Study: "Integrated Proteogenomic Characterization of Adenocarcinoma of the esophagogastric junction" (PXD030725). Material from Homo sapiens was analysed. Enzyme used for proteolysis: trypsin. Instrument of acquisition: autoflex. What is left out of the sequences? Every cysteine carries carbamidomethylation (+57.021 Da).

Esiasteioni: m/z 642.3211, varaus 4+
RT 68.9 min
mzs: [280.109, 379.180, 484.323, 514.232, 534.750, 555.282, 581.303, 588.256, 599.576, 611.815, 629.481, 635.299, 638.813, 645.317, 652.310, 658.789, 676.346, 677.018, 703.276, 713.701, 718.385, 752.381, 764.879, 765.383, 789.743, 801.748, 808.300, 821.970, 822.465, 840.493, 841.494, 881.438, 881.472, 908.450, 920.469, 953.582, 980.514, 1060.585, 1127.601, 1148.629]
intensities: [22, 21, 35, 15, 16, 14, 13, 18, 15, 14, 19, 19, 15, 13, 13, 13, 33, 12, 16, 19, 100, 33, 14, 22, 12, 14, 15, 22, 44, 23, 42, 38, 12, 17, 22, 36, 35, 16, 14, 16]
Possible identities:
1. YFVESCHPDVIQHLLQDPVIR as its M+1 isotope (speculative, 25%)
2. YFVESCHPDVIQ[+0.9840]HLLQDPVIR (speculative, 25%)
The extra dalton could be deamidation or an isotope peak.
Identified fragments (first sequence):
mz,ion
484.323,y4+
676.346,y17+++
752.381,y19+++
821.970,y14++
822.465,y14++ 13C
840.493,y7+
841.494,y7+ 13C
953.582,y8+